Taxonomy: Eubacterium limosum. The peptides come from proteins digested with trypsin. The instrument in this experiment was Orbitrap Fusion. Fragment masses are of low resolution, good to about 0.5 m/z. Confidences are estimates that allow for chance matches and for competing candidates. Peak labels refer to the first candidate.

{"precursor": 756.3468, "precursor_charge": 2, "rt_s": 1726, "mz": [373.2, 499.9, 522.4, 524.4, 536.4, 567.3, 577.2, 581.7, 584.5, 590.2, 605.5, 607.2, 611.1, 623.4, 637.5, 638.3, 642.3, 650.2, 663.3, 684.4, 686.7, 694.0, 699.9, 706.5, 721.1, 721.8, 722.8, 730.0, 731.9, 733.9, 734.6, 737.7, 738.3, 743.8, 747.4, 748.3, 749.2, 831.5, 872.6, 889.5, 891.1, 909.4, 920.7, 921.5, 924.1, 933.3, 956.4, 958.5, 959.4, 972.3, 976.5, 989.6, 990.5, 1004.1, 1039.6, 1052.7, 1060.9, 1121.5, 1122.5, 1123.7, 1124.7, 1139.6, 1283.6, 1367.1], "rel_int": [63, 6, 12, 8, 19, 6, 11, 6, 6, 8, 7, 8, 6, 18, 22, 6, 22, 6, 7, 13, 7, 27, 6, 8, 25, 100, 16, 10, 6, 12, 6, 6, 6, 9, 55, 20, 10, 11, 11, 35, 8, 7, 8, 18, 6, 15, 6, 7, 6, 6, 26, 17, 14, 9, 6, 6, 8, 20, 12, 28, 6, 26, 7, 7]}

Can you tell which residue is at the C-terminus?
It is lysine (K).

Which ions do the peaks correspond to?
373.2: y3, 536.4: y4, 623.4: y5, 921.5: y8, 1052.7: y9, 1123.7: y10, 1283.6: y11, 642.3: y11++, 889.5: b8, 976.5: b9, 1139.6: b10, 605.5: y5-H2O, 872.6: b8-NH3, 958.5: b9-H2O, 1121.5: b10-H2O, 747.4: prec-H2O++, 1124.7: y10 iso1

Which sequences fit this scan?
DIC(cam)AMNAISYPEK (99%)

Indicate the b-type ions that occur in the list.
b8, b9 and b10.

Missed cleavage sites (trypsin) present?
Missed sites: 0.